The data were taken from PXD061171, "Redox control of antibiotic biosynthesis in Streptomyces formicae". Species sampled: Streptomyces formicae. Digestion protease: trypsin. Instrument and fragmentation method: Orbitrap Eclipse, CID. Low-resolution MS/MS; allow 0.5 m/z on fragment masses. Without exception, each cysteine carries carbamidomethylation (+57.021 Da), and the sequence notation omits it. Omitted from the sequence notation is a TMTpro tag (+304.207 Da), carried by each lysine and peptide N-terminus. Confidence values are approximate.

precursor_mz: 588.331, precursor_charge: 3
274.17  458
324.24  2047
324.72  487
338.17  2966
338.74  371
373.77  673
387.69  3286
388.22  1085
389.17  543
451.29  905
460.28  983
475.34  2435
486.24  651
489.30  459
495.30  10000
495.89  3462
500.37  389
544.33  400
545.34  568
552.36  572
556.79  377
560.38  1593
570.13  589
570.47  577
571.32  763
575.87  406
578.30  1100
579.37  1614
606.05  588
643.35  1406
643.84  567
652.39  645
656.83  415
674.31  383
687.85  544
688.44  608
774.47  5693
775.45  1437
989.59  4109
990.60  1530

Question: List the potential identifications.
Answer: SWPVPFATLADVR
Match confidence: confident, 99%

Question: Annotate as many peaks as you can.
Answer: 495.30 y9^2+ | 774.47 b4 | 989.59 y9 | 387.69 b4^2+ | 338.17 y6^2+ or b3^2+ | 560.38 b2-H2O | 990.60 y9 isotope | 775.45 b4 isotope | 643.35 b9-H2O^2+ | 578.30 b2 | 460.28 y4 | 652.39 b9^2+ | 687.85 b10^2+ | 274.17 y2 | 674.31 y6

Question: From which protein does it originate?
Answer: Alpha/beta hydrolase (J4032_33970, A0ABY3WT20), residues 152 to 164 (other genes whose proteins hold it: 1).

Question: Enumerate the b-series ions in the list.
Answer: b2, b4, b9 and b10.